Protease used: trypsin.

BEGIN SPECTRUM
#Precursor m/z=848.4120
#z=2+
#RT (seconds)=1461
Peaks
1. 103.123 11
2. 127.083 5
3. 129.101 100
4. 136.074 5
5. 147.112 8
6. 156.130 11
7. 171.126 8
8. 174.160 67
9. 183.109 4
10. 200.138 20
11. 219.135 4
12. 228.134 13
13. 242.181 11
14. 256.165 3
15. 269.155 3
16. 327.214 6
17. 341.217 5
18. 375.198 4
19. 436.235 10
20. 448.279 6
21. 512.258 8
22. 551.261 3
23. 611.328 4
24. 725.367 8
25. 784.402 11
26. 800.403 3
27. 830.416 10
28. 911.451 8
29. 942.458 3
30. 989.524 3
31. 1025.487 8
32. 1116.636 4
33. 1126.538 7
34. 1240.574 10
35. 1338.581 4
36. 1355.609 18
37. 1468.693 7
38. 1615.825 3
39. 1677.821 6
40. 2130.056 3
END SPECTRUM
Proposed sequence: NLIDNTNWNVHAER
Confidence: confident, 99%
Mods: none
Elemental formula: C72H110N24O24
Monoisotopic mass: 1694.8125 Da
Matched intensity: 28%
Cleavages seen: 10 of 13
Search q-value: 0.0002
Precursor neutral mass: 1694.809 Da
Residues whose order the peaks leave open: N1-L2, A12-R14
Peak identities: 200.138 a2, 228.134 b2, 341.217 b3, 375.198 y3, 512.258 y4, 611.328 y5, 725.367 y6, 911.451 y7, 1025.487 y8, 1126.538 y9, 1240.574 y10, 1338.581 y11-NH3, 1355.609 y11, 1468.693 y12